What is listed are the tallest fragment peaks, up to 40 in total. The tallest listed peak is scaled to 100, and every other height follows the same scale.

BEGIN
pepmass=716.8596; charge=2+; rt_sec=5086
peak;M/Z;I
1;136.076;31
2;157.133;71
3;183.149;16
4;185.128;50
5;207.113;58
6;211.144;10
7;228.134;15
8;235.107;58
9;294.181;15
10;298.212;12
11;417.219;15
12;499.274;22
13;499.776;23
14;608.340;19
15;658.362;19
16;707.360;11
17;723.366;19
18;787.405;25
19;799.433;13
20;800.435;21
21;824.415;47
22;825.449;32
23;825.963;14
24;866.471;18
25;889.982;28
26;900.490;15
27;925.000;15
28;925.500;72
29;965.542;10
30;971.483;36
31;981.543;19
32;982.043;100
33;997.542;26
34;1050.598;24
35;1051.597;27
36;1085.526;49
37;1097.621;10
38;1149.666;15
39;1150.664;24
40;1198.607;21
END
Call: AYLNFTDGTGVFK
Certainty: 99%
Alternative assignments: none
Formula: C67H97N15O20
Monoisotopic mass: 1431.7034 Da
Precursor mass error: +0.8 ppm
Share of listed intensity explained: 31%
Bonds covered: 7 of 12
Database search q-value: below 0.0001
Neutral mass: 1431.705 Da
Annotated peaks: 294.181 y2, 608.340 y6, 723.366 y7, 824.415 y8, 971.483 y9, 1085.526 y10, 1198.607 y11, 235.107 b2, 207.113 a2, 136.076 imm. Y
Likely interfering peptide: AILAEIRPADVPLEQLNQR/3 at m/z 716.07, with 185.128 b2, 298.212 b3, 417.219 y3, 658.362 y5, 787.405 y6, 900.490 y7, 997.542 y8, 1050.598 b10, 1149.666 b11

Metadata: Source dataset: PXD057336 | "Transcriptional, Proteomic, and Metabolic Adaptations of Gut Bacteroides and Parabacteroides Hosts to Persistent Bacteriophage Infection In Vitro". Protein digestion was performed with trypsin. Precursors were fragmented using HCD; instrument: Orbitrap Exploris 480.